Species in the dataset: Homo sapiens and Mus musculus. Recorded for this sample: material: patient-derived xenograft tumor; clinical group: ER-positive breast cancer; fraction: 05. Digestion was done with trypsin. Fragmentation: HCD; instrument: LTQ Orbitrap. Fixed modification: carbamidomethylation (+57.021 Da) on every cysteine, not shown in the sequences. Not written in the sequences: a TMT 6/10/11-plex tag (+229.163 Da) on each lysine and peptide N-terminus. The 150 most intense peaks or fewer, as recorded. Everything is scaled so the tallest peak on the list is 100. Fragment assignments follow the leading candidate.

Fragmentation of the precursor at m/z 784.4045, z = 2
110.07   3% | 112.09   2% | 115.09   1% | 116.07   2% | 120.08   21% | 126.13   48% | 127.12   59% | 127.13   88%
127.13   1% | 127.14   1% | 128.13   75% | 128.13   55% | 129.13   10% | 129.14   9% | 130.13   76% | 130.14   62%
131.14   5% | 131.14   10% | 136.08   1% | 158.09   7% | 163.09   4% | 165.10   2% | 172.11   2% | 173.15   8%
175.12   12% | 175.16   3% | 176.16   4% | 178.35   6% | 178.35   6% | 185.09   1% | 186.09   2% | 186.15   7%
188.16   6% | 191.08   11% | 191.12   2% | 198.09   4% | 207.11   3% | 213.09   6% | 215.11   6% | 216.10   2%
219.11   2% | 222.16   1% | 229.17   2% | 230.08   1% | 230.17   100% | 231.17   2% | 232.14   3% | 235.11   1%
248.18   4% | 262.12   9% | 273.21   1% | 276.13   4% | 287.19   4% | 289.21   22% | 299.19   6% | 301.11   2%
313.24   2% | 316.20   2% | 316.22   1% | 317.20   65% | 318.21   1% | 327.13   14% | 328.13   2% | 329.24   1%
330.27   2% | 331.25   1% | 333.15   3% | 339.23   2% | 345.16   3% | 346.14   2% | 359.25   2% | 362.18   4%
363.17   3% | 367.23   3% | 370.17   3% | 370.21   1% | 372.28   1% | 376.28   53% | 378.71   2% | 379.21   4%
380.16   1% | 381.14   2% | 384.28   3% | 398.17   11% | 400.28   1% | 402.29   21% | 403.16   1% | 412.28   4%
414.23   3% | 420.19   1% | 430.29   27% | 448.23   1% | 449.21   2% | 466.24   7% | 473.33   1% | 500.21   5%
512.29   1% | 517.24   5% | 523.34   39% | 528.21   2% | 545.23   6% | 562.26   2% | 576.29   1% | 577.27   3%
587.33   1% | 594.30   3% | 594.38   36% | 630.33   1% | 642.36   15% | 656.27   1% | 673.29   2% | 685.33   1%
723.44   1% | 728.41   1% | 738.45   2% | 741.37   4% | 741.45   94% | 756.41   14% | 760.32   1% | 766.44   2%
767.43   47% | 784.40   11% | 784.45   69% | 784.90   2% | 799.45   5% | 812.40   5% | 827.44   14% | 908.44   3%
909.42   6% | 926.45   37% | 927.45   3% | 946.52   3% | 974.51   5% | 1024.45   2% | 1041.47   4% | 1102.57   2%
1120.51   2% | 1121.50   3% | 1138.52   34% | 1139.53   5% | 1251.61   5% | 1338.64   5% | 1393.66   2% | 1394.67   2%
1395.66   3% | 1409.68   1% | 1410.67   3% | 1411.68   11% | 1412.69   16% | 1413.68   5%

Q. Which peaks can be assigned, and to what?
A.
immonium R-NH3: 112.09
immonium F: 120.08
tag reporter: 126.13
tag reporter: 127.12
tag reporter: 127.13
tag reporter: 127.13
tag reporter: 127.14
tag reporter: 128.13
tag reporter: 128.13
tag reporter: 129.13
tag reporter: 129.14
tag reporter: 130.13
tag reporter: 130.14
tag reporter: 131.14
tag reporter: 131.14
y1-NH3: 158.09
y1: 175.12
y2-NH3: 215.11
whole tag: 230.17
whole tag 13C: 231.17
y2: 232.14
a1: 289.21
internal-DNA: 301.11
b1: 317.20
b1 13C: 318.21
internal-PDN: 327.13
internal-NAF: 333.15
internal-FQS-H2O: 345.16
y3-NH3: 362.18
internal-FQS: 363.17
y3: 379.21
internal-PDNA: 398.17
a2: 402.29
b2-H2O: 412.28
internal-QSFG: 420.19
b2: 430.29
y4-H2O: 448.23
y4-NH3: 449.21
y4: 466.24
internal-PDNAF: 545.23
y5-H2O: 576.29
y5-NH3: 577.27
y5: 594.30
b4: 642.36
internal-PDNAFQ: 673.29
a5: 728.41
y6: 741.37
b5: 756.41
precursor^2: 784.40
precursor^2 13C: 784.90
a6: 799.45
y7: 812.40
b6: 827.44
y8-H2O: 908.44
y8-NH3: 909.42
y8: 926.45
y8 13C: 927.45
a7: 946.52
b7: 974.51
y9-NH3: 1024.45
y9: 1041.47
b8: 1102.57
y10-H2O: 1120.51
y10-NH3: 1121.50
y10: 1138.52
y10 13C: 1139.53
y11: 1251.61

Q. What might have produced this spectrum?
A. SIPDNAFQSFGR
Estimated probability: 0.99

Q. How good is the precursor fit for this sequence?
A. m/z calculated: 784.4069. Resulting error: -3.1 ppm.

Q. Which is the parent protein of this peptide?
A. Chondroadherin (CHAD, O15335, Homo sapiens), residues 233 to 244 (not unique: other genes encoding it, 1).